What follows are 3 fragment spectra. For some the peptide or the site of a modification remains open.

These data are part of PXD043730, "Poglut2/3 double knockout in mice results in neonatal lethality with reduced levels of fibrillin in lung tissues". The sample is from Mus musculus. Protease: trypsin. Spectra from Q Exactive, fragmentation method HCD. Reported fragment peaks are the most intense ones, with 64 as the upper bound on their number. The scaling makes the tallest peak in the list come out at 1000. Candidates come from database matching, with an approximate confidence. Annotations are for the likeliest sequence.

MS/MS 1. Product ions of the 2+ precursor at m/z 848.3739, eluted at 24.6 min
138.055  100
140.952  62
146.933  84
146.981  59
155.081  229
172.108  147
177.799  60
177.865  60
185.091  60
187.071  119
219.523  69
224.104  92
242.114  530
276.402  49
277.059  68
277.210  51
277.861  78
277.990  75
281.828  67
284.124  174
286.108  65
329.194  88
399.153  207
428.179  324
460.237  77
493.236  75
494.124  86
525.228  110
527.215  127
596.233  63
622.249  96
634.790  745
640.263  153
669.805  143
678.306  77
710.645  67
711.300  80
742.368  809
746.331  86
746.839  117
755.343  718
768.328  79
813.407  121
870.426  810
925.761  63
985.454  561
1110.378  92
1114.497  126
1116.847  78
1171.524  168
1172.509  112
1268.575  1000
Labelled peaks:
- 329.194: y3 +GPR
- 460.237: y4 +M
- 742.368: y7 +PGQ
- 813.407: y8 +A
- 870.426: y9 +G
- 985.454: y10 +N[+0.9840]
- 493.236: y10 2+
- 1114.497: y11 +E
- 1171.524: y12 +G
- 1268.575: y13 +P
- 634.790: y13 2+
- 678.306: y14 2+ +S
- 755.343: y16 2+ +PG
- 187.071: b2 +GE
- 284.124: b3 +P
- 428.179: b5 +GS
- 525.228: b6 +P
- 711.300: b8 +GE
- 746.331: y16-H2O 2+
- 155.081: internal-PG
- 185.091: internal-SP
- 224.104: internal-PGS-H2O
- 242.114: internal-PGS
- 399.153: internal-PGEN[+0.9840]
- 746.839: y16-H2O 2+ 13C
Peptide candidates:
1) GEPGSPGEN[+0.9840]GAPGQMGPR, high, 99%
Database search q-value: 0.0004

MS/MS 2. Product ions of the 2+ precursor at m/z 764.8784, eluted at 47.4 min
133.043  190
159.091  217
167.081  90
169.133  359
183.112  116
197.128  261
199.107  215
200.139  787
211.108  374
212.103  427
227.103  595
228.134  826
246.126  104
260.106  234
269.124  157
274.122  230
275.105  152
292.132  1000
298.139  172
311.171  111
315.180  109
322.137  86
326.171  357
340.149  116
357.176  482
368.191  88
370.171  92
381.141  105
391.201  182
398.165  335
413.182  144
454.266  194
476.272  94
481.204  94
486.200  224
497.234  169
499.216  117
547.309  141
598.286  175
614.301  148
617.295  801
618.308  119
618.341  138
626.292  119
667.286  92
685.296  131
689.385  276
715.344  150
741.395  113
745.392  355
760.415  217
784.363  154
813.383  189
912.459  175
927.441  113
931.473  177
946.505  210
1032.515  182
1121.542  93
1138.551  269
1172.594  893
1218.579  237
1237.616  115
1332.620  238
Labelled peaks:
- 292.132: y2 +C[+57.0215]L
- 391.201: y3 +V
- 617.295: y5 +PE
- 745.392: y6 +K
- 931.473: y7 +W
- 1032.515: y8 +T
- 1218.579: y10 +GE
- 1332.620: y11 +N
- 715.344: y12 2+ +P
- 197.128: b2 +VP
- 311.171: b3 +N
- 368.191: b4 +G
- 497.234: b5 +E
- 598.286: b6 +T
- 784.363: b7 +W
- 912.459: b8 +K
- 1138.551: b10 +PE
- 1237.616: b11 +V
- 274.122: y2-H2O
- 169.133: a2
- 269.124: internal-PNG
- 326.171: internal-PEV
- 398.165: internal-PNGE
- 454.266: internal-KPEV
- 486.200: internal-PEVC[+57.0215]
- 499.216: internal-PNGET
- 685.296: internal-PNGETW
- 133.043: imm(C(cam))
- 159.091: imm(W)
Peptide candidates:
1) VPNGETWKPEVC[+57.0215]L, high, 99%
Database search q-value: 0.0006

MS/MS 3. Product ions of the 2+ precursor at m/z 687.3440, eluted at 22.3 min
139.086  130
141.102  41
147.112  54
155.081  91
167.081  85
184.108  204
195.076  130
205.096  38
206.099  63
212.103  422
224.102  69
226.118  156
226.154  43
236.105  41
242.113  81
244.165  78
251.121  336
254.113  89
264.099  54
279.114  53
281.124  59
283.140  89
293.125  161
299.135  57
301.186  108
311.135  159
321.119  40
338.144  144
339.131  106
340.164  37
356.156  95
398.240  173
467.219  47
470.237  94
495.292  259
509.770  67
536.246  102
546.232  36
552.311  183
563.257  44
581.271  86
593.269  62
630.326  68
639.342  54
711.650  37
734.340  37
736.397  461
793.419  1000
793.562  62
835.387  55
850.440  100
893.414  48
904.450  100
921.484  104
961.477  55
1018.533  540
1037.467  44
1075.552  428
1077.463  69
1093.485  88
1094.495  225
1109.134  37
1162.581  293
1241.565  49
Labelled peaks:
- 147.112: y1 +K
- 244.165: y2 +P
- 301.186: y3 +G
- 398.240: y4 +P
- 495.292: y5 +P
- 552.311: y6 +G
- 639.342: y7 +S
- 736.397: y8 +P
- 793.419: y9 +G
- 921.484: y10 +Q
- 1018.533: y11 +P
- 509.770: y11 2+
- 1075.552: y12 +G
- 1162.581: y13 +S
- 630.326: y14 2+ +P
- 212.103: b2 +[+57.0215]-GP
- 299.135: b3 +S
- 356.156: b4 +G
- 581.271: b6 +PQ
- 226.154: y2-H2O
- 904.450: y10-NH3
- 281.124: b3-H2O
- 338.144: b4-H2O
- 563.257: b6-H2O
- 184.108: a2
- 155.081: internal-GP
- 224.102: internal-PSG-H2O
- 226.118: internal-PQ
- 242.113: internal-PSG
- 283.140: internal-GPQ
Peptide candidates:
1) [+57.0215]-GPSGPQGPSGPPGPK, medium, 75%
2) other, very low, 25%